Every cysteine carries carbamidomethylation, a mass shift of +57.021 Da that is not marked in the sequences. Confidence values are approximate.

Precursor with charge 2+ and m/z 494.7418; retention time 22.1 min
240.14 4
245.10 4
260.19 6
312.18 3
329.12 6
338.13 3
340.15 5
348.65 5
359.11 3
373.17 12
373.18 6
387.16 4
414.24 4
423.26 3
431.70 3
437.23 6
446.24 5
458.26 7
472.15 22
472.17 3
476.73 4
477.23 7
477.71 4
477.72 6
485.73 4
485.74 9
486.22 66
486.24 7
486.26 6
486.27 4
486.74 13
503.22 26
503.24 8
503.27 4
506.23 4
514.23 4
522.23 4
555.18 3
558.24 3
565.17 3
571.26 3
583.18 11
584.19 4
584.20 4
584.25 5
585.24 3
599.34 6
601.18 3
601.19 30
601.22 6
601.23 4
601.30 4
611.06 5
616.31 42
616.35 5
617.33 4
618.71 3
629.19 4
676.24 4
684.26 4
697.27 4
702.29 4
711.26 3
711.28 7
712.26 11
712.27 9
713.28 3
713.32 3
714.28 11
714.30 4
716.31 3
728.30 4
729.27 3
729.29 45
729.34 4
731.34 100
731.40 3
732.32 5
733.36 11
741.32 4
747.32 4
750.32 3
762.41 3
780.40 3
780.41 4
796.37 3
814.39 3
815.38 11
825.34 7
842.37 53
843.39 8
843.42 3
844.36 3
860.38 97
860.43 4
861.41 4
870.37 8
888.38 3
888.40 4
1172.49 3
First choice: KEDLY(+79.97)LK, probability 99%
PTMs: phosphorylation on Y5; Chemical formula: C42H70N9O16P; Calculated mass: 987.4678 Da; Intensity explained: 59%; Source protein: Elongation factor 2 (EEF2, P13639); Protein positions: 439-445; Organism: Homo sapiens
Peak identities: 503.22 is y3 | 616.31 is y4 | 731.34 is y5 | 860.38 is y6 | 373.17 is b3 | 486.26 is b4 | 729.29 is b5 | 842.37 is b6 | 713.32 is y5-H2O | 714.30 is y5-NH3 | 240.14 is b2-H2O | 711.28 is b5-H2O | 712.26 is b5-NH3 | 825.34 is b6-NH3 | 458.26 is a4 | 485.73 is parent-H2O^2 | 486.22 is parent-NH3^2 | 472.15 is DLY(+79.97) internal | 601.19 is EDLY(+79.97) internal

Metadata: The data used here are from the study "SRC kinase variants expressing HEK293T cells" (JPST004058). The sample was sourced from Homo sapiens. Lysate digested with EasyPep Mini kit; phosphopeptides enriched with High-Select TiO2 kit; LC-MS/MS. Experimental condition: strain: HEK293T; material: cell lysate; extract: TiO2 phosphopeptide enrichment. The enzyme used for digestion was trypsin.